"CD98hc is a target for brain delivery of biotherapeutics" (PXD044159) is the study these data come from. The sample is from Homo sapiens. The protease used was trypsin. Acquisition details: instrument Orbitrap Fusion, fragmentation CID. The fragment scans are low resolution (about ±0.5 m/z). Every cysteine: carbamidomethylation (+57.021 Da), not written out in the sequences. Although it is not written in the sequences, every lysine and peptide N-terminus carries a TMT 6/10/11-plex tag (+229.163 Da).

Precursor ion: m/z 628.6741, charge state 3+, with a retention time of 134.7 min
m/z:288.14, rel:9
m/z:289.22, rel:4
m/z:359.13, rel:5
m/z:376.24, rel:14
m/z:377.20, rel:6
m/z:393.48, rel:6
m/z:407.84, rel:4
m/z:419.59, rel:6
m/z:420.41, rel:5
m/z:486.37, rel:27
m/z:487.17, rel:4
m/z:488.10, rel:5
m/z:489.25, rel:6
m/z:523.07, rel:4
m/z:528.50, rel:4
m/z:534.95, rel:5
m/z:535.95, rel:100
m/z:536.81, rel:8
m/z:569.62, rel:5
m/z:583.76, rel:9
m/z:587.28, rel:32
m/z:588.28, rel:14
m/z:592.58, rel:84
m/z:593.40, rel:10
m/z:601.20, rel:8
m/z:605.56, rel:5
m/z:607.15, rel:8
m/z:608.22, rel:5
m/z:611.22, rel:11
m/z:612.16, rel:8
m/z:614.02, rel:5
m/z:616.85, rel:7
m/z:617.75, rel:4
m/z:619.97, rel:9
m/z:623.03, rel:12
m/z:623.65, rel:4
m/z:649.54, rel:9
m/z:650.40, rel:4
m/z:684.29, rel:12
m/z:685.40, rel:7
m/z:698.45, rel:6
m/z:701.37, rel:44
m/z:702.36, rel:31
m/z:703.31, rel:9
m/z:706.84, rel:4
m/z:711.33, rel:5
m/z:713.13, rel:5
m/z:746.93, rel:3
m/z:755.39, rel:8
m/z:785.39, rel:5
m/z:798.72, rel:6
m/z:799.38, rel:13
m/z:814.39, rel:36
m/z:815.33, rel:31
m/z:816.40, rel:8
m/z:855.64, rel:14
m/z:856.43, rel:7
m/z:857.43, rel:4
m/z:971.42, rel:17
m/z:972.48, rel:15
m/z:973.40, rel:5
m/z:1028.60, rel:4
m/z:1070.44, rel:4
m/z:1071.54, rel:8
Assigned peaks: 288.14 (y2 +LR); 587.28 (y5 +PMA); 701.37 (y6 +N); 814.39 (y7 +I); 407.84 (y7++); 1028.60 (y9 +DV); 488.10 (b2 +EE); 684.29 (b4 +PV); 785.39 (b5 +T); 971.42 (b7 +AD); 486.37 (b7++); 1070.44 (b8 +V); 535.95 (b8++); 592.58 (b9++ +I); 649.54 (b10++ +N); 799.38 (b13++ +PMA); 855.64 (b14++ +L); 583.76 (b9-H2O++ or b9-NH3++); 588.28 (y5 iso1); 685.40 (b4 iso1)
ID: EEPVTADVINPMALR (prob. 99%)
Modifications: only the fixed ones
Formula: C79[13C]4H139N20[15N]O26S
Precursor error: -1.1 ppm
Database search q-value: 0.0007
Order not shown by the fragments: E1-E2, P3-V4, P11-A13